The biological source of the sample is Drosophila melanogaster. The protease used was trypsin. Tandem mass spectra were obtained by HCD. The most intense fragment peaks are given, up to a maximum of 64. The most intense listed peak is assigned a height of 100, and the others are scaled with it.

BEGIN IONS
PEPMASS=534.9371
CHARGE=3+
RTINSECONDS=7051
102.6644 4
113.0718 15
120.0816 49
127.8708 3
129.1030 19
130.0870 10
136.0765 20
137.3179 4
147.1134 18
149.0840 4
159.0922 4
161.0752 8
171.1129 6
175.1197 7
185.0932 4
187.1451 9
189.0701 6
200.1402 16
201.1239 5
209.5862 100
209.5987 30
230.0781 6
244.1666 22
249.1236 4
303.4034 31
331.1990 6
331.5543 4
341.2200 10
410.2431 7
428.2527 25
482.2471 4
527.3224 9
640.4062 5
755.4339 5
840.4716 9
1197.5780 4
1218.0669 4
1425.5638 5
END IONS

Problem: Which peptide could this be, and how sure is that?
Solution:
1. GMNDLLGM(+15.99)DLVPSPK (confidence 0.95)
2. GM(+15.99)NDLLGMDLVPSPK (confidence 0.05)
Positional isomers that this scan does not fully resolve.

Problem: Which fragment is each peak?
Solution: 147.1134 y1; 244.1666 y2; 331.1990 y3; 428.2527 y4; 527.3224 y5; 640.4062 y6; 755.4339 y7; 189.0701 b2; 129.1030 y1-18; 130.0870 y1-17; 410.2431 y4-18; 161.0752 a2

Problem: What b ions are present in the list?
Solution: b2.